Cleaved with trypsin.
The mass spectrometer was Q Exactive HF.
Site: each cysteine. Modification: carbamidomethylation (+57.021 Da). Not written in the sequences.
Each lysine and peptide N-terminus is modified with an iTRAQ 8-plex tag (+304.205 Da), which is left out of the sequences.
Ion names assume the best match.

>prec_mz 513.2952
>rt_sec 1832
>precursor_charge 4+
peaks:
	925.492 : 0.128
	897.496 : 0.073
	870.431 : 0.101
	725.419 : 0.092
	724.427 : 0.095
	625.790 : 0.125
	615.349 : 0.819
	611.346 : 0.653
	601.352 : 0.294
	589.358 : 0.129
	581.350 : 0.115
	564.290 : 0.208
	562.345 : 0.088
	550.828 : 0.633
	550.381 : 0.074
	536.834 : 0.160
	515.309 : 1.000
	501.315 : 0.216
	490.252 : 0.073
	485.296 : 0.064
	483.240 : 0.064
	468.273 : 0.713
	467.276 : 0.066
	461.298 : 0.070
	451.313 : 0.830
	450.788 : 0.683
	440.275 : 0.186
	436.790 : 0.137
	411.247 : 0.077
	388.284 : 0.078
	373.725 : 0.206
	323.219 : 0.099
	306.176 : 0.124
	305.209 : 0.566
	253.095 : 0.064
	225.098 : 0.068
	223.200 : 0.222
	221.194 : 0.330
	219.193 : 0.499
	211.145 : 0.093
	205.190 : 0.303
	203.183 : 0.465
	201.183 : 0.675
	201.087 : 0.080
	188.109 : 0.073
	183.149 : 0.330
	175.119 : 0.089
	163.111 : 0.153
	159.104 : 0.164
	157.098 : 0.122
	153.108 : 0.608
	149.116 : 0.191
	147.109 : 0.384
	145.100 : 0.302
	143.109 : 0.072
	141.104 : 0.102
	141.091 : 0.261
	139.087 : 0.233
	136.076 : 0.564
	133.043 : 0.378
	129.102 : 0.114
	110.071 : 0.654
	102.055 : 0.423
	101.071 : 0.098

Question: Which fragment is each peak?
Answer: 102.055: imm. E, 133.043: imm. C(cam), 136.076: imm. Y, 305.209: whole tag, 306.176: y2^2, 411.247: y4^2, 440.275: a1, 450.788: b2^2, 451.313: y1, 468.273: b1, 515.309: b3^2, 550.828: b4^2, 611.346: y2, 615.349: b5^2, 724.427: y3

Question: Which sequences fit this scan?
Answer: YKEAEPLCK
Assignment confidence: 99%